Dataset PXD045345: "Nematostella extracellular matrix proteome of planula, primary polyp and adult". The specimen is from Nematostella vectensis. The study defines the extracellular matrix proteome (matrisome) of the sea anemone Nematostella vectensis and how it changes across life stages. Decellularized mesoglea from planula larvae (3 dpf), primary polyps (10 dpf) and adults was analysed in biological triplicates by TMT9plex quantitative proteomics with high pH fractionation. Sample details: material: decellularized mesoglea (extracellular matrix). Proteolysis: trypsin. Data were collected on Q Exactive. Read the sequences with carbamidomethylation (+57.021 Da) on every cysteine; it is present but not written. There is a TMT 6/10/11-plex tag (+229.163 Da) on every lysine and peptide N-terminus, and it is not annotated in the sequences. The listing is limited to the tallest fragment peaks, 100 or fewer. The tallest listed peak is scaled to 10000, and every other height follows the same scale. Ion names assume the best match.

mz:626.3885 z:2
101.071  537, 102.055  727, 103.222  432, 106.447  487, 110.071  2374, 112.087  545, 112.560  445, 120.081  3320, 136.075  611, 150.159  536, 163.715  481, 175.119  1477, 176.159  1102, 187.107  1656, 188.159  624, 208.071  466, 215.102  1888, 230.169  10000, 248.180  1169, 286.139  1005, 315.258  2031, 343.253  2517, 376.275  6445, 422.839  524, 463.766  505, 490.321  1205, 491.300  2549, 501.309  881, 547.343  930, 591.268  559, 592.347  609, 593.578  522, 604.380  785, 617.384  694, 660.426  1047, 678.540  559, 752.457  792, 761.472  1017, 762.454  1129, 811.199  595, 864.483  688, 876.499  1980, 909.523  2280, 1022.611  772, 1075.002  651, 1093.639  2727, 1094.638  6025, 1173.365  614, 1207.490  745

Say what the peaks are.
120.081  imm(F)
230.169  cleaved tag
315.258  a1
343.253  b1
376.275  y1
490.321  b2
491.300  y2
547.343  b3
592.347  y3
617.384  parent-H2O^2
660.426  b4
761.472  b5
762.454  y5
876.499  b6
909.523  y6

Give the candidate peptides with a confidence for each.
1. LFGLTDK 95%

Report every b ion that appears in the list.
b1, b2, b3, b4, b5 and b6.